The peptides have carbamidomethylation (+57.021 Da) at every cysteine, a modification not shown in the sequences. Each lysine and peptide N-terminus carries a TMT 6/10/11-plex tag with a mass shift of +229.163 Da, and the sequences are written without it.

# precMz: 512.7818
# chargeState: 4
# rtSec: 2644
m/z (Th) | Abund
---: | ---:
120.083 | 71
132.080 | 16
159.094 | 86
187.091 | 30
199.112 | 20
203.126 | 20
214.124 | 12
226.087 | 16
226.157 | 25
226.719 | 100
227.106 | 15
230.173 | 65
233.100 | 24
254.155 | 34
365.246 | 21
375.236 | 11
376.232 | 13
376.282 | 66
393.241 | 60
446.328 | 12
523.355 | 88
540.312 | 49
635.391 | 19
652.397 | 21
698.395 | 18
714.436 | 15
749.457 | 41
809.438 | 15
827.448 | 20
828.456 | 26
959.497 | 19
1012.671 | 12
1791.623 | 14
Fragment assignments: imm F at 120.083 | imm W at 159.094 | internal PE-CO at 199.112 | internal VN at 214.124 | internal PE at 227.106 | tag ion at 230.173 | internal TM at 233.100 | a1 at 365.246 | y4(2+) at 375.236 | y1 at 376.282 | b1 at 393.241 | y2 at 523.355 | b2 at 540.312 | y3 at 652.397 | a3 at 698.395 | y4 at 749.457 | b4-H2O at 809.438 | b4 at 827.448 | y11(2+) at 828.456
Rank 1: YFWTMVNQPEFK, 0.99
Modifications: only the fixed ones
Theoretical neutral mass: 2047.0643 Da
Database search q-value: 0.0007

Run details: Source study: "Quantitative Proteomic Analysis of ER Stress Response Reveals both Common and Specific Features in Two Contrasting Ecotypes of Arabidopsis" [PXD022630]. The sample comes from Arabidopsis thaliana. Sample conditions: material: whole seedlings. Proteins were digested with trypsin. Note that the data were acquired on Q Exactive with HCD fragmentation.